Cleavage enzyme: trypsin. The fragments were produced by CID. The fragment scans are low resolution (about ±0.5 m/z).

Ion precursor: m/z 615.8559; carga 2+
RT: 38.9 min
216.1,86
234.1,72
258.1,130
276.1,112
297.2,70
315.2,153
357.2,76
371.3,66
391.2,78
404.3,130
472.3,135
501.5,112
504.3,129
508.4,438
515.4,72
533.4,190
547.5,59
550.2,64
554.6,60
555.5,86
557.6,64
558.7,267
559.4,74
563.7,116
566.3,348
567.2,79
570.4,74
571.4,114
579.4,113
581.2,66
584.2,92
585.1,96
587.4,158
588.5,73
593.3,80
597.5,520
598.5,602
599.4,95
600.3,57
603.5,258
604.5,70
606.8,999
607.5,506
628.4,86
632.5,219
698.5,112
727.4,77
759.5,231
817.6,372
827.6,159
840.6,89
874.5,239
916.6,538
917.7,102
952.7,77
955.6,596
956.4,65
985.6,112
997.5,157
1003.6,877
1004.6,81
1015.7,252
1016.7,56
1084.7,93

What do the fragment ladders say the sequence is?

The precursor at m/z 615.8559 with charge 2+ has a neutral mass of 1229.697 Da.

y series (read from the C-terminus; start 19.018, water plus a proton):
y2 234.1: +215.1 = possibly K/Q + S, or N + T
y4 404.3: +170.2 = possibly A + V, or G + L/I
y5 533.4: +129.1 = E
y6 632.5: +99.1 = V
y7 817.6: +185.1 = K(+57.02)
y8 916.6: +99.0 = V
y9 1015.7: +99.1 = V
Between the last y ion and the whole peptide (MH+): 215.0 = possibly K/Q + S, or N + T

The b ladder begins at 1.007 (a proton) and is read from the N-terminus:
b2 216.1: +215.1 = possibly K/Q + S, or N + T
b3 315.2: +99.1 = V
b 698.5: +383.3 = a gap of unknown composition
b 827.6: +129.1 = E
b 997.5: +169.9 = possibly A + V, or G + L/I
b 1084.7: +87.2 = S
How far from the last b ion to MH+ minus water? 128.0 = K/Q

What the steps support is (215.1 Da)VVK(cam)VE(169.9 Da)S(K/Q); they leave the rest open.

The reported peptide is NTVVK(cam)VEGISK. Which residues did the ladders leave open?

215.1 Da is NT, whose residues add up to 215.091.
169.9 Da is GI, whose residues add up to 170.106.
The peptide's calculated mass is 1229.698 Da.

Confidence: fairly confident
Assignments: y2 at 234.1; y4 at 404.3; y5 at 533.4; y6 at 632.5; y7 at 817.6; y8 at 916.6; y9 at 1015.7; y9++ at 508.4; b2 at 216.1; b3 at 315.2; b6 at 698.5; b7 at 827.6; b9 at 997.5; b10 at 1084.7; y5-H2O at 515.4; b3-H2O at 297.2; a5 at 571.4; precursor-H2O++ at 606.8; y8 isotope at 917.7; y9 isotope at 1016.7